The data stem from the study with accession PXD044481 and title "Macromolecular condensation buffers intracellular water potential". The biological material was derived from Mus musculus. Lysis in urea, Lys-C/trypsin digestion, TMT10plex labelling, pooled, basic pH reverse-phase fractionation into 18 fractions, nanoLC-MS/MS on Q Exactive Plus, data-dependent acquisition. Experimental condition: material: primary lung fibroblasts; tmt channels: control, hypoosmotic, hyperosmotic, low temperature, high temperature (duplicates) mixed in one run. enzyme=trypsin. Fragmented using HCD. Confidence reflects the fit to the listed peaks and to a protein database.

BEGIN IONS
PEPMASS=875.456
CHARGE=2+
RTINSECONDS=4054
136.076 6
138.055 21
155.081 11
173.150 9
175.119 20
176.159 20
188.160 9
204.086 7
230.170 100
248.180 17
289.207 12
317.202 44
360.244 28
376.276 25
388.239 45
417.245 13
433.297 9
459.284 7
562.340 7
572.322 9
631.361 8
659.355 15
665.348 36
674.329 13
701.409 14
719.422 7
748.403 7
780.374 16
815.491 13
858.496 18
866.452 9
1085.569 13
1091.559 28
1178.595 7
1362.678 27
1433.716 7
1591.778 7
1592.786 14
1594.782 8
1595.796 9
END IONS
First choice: [TMT6plex]-SAPSSPTLDC[Carbamidomethyl]EK[TMT6plex] (confidence 99%)
Bond coverage: 7 of 11 | Precursor neutral mass: 1748.897 Da | Order not fixed by the main ion series: P3-S4, P6-L8, C10-E11
Assigned peaks: 230.170 (intact tag), 289.207 (a1), 317.202 (b1), 360.244 (a2), 376.276 (y1), 388.239 (b2), 572.322 (b4), 631.361 (a5), 659.355 (b5), 665.348 (y3), 780.374 (y4), 866.452 (precursor-H2O^2), 1085.569 (b9), 1091.559 (y7), 1178.595 (y8), 1362.678 (y10), 1433.716 (y11)